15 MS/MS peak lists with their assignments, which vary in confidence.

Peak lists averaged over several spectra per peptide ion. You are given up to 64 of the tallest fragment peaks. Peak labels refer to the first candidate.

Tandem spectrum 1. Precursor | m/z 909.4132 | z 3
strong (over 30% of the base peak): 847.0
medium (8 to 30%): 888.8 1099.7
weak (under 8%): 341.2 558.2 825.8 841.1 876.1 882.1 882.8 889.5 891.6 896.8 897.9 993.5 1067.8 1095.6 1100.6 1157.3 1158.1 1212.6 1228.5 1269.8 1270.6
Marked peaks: y22^3+ = 847.0, y19^2+ = 1099.7, y20^2+ = 1157.3, y22^2+ = 1269.8, y15-H2O^2+ = 891.6, y17^2+ = 993.5
Assignment: TSPQDPDSVVM[Oxidation]LIVSFDDHYDSSR
Reliability: tentative, 60%
Other candidates: something unlisted (tentative, 40%)

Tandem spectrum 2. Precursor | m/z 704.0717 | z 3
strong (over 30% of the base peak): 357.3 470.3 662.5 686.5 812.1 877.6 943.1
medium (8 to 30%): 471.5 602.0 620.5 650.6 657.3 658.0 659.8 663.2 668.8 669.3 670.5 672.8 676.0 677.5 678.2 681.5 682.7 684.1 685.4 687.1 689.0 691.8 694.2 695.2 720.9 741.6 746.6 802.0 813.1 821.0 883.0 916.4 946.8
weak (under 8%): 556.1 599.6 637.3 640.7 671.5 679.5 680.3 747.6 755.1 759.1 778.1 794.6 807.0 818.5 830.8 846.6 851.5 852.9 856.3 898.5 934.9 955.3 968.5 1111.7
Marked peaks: b17^2+ = 877.6, b16-H2O^2+ = 812.1, y3 = 357.3, y4 = 470.3, b16^2+ = 821.0, b13^2+ = 677.5, y13^2+ = 685.4, b14^2+ or y14^2+ = 720.9, b11 = 1111.7
Assignment: TVIIDEAAQAVELSSIIPLK
Reliability: good, 90%
Other candidates: none in contention
Intensity explained: 34%

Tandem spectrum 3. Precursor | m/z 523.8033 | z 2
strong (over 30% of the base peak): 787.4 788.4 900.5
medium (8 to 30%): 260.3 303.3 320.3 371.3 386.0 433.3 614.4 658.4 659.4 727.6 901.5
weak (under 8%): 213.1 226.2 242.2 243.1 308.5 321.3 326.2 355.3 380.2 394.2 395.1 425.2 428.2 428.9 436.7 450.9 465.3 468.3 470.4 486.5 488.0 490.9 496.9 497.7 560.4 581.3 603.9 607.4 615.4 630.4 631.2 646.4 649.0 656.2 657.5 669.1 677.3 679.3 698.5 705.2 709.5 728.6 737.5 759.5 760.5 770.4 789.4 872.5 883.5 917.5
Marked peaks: b6 = 787.4, b7 = 900.5, b6 isotope = 788.4, b7 isotope = 901.5, b5 = 658.4, y2 = 260.3, y5 = 614.4, y6 = 727.6, b2-NH3 = 303.3, b3 = 433.3, y3-H2O = 371.3, b5 isotope = 659.4, b2 = 320.3, a7 = 872.5, a6 = 759.5, a5 = 630.4, y6 isotope = 728.6, y2-H2O = 242.2, y5 isotope = 615.4, b6-NH3 = 770.4, y6-H2O = 709.5
Assignment: YRLPQELK
Reliability: firm, 99%
Other candidates: none in contention
Intensity explained: 66%

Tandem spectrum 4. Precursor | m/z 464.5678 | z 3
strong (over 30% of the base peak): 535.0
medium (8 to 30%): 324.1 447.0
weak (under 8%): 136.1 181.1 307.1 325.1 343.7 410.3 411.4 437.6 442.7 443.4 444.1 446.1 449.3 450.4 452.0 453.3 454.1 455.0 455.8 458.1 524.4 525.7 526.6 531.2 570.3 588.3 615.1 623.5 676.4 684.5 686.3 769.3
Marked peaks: y9^2+ = 535.0, b2 = 324.1, y4 = 524.4, y3 = 411.4
Assignment: YC[Carbamidomethyl]PSNFVLHVR
Reliability: firm, 99%
Other candidates: none in contention
Intensity explained: 61%

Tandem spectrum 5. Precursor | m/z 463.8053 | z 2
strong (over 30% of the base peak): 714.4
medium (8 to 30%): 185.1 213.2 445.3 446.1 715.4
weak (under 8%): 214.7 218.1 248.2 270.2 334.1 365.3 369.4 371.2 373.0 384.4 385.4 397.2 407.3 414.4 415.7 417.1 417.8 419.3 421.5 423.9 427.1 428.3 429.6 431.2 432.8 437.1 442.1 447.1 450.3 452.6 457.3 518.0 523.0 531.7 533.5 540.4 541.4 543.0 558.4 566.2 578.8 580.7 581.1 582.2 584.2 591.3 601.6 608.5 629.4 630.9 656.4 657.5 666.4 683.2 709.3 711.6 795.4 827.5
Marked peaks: y7 = 714.4, y7 isotope = 715.4, a2 = 185.1, b2 = 213.2, y5 = 558.4, y8 = 827.5, b3 = 270.2, b4 = 369.4, y8^2+ = 414.4
Assignment: VLGVNILAK
Reliability: firm, 98%
Other candidates: none in contention
Intensity explained: 50%

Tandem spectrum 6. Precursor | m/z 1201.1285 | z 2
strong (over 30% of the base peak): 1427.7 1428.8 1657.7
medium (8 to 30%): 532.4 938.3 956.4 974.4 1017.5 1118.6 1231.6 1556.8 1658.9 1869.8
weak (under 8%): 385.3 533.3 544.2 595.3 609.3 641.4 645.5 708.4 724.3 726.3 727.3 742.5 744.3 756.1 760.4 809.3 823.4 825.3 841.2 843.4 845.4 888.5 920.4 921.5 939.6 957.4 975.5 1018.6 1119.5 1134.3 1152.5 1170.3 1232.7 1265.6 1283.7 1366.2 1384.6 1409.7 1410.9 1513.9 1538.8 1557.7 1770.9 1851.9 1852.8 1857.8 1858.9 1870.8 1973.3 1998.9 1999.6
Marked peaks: y12 = 1427.7, y12 isotope = 1428.8, y14 = 1657.7, y9 = 1118.6, y13 = 1556.8, b9-H2O = 956.4, y10 = 1231.6, b9 = 974.4, y4 = 532.4, b17 = 1869.8, y8 = 1017.5, y13 isotope = 1557.7, b17 isotope = 1870.8, y3 = 385.3, y9 isotope = 1119.5, b18-H2O = 1998.9, b17-H2O = 1851.9, y10 isotope = 1232.7, b7-H2O = 726.3, y7 = 888.5, y6 = 760.4, b12 = 1283.7, y5 = 645.5, b12-H2O = 1265.6, b11-H2O = 1152.5, y12-H2O = 1409.7, y8 isotope = 1018.6, y6-H2O = 742.5, b7 = 744.3, b9 isotope = 975.5, y15 = 1770.9, y4 isotope = 533.3, y13-H2O = 1538.8, b13 = 1384.6, b8 = 845.4, b5 = 544.2
Assignment: TLDVDSITEPVLTEQDIFPIR
Reliability: firm, 99%
Other candidates: none in contention
Intensity explained: 79%

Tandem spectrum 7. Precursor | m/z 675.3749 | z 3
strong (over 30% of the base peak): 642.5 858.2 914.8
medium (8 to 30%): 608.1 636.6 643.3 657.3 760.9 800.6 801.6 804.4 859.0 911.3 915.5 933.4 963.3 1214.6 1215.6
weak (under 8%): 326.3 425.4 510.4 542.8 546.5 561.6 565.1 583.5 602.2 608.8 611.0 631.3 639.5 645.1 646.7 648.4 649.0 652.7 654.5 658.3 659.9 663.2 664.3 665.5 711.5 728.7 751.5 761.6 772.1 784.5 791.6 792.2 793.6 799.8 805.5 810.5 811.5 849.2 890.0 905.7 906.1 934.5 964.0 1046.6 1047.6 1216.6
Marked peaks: y17^3+ = 642.5, y15^2+ = 858.2, y16^2+ = 914.8, y10^2+ = 608.1, y14^2+ = 800.6, y7-H2O = 915.5, y5 = 657.3, y17^2+ = 963.3, y10 = 1214.6, y6 = 804.4, y7 = 933.4, y17-H2O^3+ or y17-NH3^3+ = 636.6, y10 isotope = 1215.6, y5 isotope = 658.3, b8 = 810.5, y7 isotope = 934.5, y6 isotope = 805.5, y8 = 1046.6, y13^2+ = 772.1, y4 = 510.4, b8 isotope = 811.5, b16^2+ = 890.0, y8 isotope = 1047.6, b12^2+ = 611.0
Assignment: VPIDGSLKPAIEFFTYVK
Reliability: firm, 99%
Other candidates: none in contention
Intensity explained: 69%

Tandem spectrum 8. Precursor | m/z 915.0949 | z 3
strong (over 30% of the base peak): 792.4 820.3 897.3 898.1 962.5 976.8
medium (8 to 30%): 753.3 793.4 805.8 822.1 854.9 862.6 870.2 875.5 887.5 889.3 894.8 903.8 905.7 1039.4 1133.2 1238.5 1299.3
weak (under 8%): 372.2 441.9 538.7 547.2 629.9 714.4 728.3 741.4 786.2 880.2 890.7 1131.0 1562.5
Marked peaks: b18^2+ = 976.8, y17^2+ = 962.5, y7 = 792.4, b8 = 820.3, y13^2+ = 753.3, b16^2+ or y15^2+ = 870.2, b9-H2O = 889.3, b24^2+ = 1299.3, y7 isotope = 793.4, b12 = 1238.5, b15^2+ = 805.8, y20^2+ or y10 = 1133.2
Assignment: VYGASNEVSPSM[Oxidation]PFQQNVPQM[Oxidation]SSVK
Reliability: tentative, 60%
Other candidates: something unlisted (tentative, 40%)

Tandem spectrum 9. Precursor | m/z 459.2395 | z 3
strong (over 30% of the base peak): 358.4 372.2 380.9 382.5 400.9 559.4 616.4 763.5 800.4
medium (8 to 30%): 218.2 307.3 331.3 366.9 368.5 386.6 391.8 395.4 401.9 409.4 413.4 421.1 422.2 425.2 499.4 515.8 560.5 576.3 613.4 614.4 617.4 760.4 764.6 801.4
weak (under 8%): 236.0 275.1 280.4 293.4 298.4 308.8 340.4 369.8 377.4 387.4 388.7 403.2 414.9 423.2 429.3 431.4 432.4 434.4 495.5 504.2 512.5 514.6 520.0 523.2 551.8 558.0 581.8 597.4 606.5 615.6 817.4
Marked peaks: y6 = 616.4, y5 = 559.4, b6^2+ = 380.9, y7^2+ = 382.5, y7 = 763.5, b5^2+ = 307.3, b5 = 613.4, y6 isotope = 617.4, b4 = 499.4, y3 = 331.3, b7^2+ = 409.4, y5 isotope = 560.5, y7 isotope = 764.6, y2 = 218.2, b5 isotope = 614.4, b6 = 760.4, b7 = 817.4, y6^2+ = 308.8, y4-NH3 = 429.3
Assignment: THM[Oxidation]LNFGIDIAK
Reliability: firm, 99%
Other candidates: none in contention
Intensity explained: 48%

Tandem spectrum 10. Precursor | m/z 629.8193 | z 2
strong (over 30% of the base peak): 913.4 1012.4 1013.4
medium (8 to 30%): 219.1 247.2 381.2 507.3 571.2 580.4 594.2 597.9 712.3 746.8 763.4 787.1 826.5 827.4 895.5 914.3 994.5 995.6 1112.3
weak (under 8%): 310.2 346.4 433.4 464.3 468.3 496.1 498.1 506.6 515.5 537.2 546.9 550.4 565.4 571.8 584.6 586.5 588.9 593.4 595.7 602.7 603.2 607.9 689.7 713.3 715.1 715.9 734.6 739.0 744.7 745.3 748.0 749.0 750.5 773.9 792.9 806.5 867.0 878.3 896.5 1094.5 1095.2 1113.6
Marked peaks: y9 = 1012.4, y8 = 913.4, y9 isotope = 1013.4, b2 = 247.2, y8 isotope = 914.3, y7 = 826.5, y6 = 712.3, a2 = 219.1, b10 = 1112.3, y8-H2O = 895.5, y5-NH3 = 594.2, y7 isotope = 827.4, y9-H2O = 994.5, y3 = 381.2, y10^2+ = 580.4, y6 isotope = 713.3, y5-H2O = 593.4, y2 = 310.2, b10-H2O = 1094.5, b8 = 878.3, b4 = 433.4
Assignment: VFVSNTTEAYK
Reliability: firm, 99%
Other candidates: none in contention
Intensity explained: 59%

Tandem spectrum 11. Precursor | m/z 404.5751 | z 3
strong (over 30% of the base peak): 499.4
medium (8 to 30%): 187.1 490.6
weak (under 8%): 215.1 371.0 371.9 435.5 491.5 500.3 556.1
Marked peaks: y8^2+ = 499.4, y8-H2O^2+ or y8-NH3^2+ = 490.6, a2 = 187.1, y9^2+ = 556.1, b2 = 215.1, y7^2+ = 435.5
Assignment: TIQEIRPNLK
Reliability: good, 90%
Other candidates: none in contention
Intensity explained: 90%

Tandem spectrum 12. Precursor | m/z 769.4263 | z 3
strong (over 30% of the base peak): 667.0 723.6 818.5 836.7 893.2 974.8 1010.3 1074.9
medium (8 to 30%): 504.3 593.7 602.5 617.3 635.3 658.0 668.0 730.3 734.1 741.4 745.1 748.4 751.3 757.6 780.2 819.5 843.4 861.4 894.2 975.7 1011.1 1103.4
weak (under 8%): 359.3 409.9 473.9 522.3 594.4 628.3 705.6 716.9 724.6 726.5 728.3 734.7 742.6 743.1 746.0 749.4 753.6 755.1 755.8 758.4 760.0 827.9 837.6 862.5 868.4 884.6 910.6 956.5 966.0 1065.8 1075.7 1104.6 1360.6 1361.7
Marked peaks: y16^2+ = 974.8, y15^2+ = 893.2, y17^2+ = 1010.3, y14^2+ = 836.7, y12^2+ = 723.6, y7 = 818.5, y11^2+ = 667.0, y18^2+ = 1074.9, b7 = 748.4, y7 isotope = 819.5, y19^2+ = 1103.4, y11-H2O^2+ = 658.0, b8 = 861.4, b6-H2O = 617.3, b13^2+ = 745.1, b6 = 635.3, y10^2+ = 602.5, b8-H2O = 843.4, b5-H2O = 504.3, y13^2+ = 780.2, b7 isotope = 749.4, y7^2+ = 409.9, b12 = 1360.6, b9-H2O = 956.5, b5 = 522.3, y8^2+ = 473.9, b4 = 359.3, b8 isotope = 862.5, b12 isotope = 1361.7
Assignment: TGEAYLILLEQEKPFLNSIK
Reliability: firm, 99%
Other candidates: none in contention
Intensity explained: 77%

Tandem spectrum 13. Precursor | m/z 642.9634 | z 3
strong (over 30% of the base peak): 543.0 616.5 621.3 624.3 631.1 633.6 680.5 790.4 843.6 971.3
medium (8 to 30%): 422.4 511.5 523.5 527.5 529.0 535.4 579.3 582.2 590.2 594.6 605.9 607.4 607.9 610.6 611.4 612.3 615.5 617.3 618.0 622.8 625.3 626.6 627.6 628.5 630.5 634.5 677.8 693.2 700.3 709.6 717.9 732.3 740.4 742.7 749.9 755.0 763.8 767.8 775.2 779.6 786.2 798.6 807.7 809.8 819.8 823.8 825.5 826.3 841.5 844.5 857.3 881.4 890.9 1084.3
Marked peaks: y7 = 843.6, b8 = 971.3, b9^2+ = 543.0, y6 = 680.5, b10^2+ = 624.3, y5 = 579.3, b9 = 1084.3, b15^2+ = 890.9, b6 = 786.2, b14^2+ = 841.5, b7 = 857.3, y7 isotope = 844.5, y13^2+ = 767.8
Assignment: YDNDDYANIYTSFVVK
Reliability: firm, 99%
Other candidates: none in contention
Intensity explained: 32%

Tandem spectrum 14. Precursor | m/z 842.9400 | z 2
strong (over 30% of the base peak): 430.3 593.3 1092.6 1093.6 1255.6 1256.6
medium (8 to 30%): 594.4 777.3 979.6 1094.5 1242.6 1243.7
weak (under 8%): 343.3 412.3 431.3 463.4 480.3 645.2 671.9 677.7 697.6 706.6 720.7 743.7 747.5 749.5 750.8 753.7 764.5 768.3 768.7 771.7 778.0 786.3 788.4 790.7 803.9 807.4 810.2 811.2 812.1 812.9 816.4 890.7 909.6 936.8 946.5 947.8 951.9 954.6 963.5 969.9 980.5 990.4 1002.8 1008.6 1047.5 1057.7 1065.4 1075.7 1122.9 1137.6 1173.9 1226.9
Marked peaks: b11 = 1255.6, b11 isotope = 1256.6, y9 = 1092.6, y4 = 430.3, y9 isotope = 1093.6, y5 or b6 = 593.3, b9 = 979.6, b14^2+ = 777.3, b9 isotope = 980.5, y4 isotope = 431.3, b7 = 749.5, y4-H2O = 412.3, b5 = 480.3
Assignment: TFGSSLRVMLYPSNI
Reliability: firm, 99%
Other candidates: none in contention
Intensity explained: 61%

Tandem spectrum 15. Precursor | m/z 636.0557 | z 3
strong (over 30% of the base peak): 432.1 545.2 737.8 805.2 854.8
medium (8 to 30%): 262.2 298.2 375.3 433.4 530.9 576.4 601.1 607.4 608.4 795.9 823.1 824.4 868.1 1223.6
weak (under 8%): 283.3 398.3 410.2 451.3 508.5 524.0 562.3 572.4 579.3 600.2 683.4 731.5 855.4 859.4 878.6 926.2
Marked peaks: y15^2+ = 805.2, y4 = 432.1, y16^2+ = 854.8, b14^2+ = 737.8, y5 or y10^2+ = 545.2, b16^2+ = 823.1, b6 = 607.4, y15-H2O^2+ = 795.9, b3 = 298.2, y3 = 375.3, y2 = 262.2, y6 = 731.5, b5 = 508.5
Assignment: VVVPLVPLSIASWIGLSR
Reliability: firm, 99%
Other candidates: none in contention
Intensity explained: 72%

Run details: organism=Schizosaccharomyces pombe. Acquired with CID fragmentation. Fragments were measured at unit resolution, so match them within 0.5 m/z.